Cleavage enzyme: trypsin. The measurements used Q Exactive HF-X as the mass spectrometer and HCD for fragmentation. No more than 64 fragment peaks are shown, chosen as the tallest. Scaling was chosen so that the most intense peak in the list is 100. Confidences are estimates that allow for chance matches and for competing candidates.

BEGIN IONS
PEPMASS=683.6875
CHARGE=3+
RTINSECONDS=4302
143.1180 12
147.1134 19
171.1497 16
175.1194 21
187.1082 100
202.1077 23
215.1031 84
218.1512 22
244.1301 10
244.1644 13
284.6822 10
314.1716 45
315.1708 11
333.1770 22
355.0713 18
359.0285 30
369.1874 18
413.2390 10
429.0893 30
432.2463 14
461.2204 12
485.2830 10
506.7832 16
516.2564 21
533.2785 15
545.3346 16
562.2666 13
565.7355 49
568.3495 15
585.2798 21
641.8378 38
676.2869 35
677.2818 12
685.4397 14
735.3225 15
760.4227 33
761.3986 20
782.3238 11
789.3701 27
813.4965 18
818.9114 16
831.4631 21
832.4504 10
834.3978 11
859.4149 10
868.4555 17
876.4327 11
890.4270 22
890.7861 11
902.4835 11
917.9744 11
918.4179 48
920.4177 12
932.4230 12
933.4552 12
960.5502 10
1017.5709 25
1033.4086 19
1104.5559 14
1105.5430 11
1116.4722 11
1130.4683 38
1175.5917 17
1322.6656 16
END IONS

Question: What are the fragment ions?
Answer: a2 = 187.1082; b2 = 215.1031; b3 = 314.1716; y7 = 760.4227; y3 = 333.1770; y2 = 218.1512; y8 = 831.4631; y1 = 147.1134; y17 2+ = 868.4555; y12 = 1175.5917; y16 2+ = 818.9114; y13 = 1322.6656; y5 = 545.3346; y4 = 432.2463; y11 = 1104.5559; y3-H2O = 315.1708; y18 2+ = 917.9744; y9 = 902.4835; b4 = 413.2390

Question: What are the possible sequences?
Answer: {"DVVVADKFASDAASQLVDAK": "very high, 99%"}

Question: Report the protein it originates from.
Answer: Phosphoglycerate kinase (Esi_0007_0171, D8LRT8), residues 296 to 315.

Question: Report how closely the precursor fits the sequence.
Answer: Since the calculated m/z is 683.6881, the error works out to -0.9 ppm.

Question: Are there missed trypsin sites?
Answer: missed=1; after K7.

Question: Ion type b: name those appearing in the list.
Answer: b2, b3 and b4.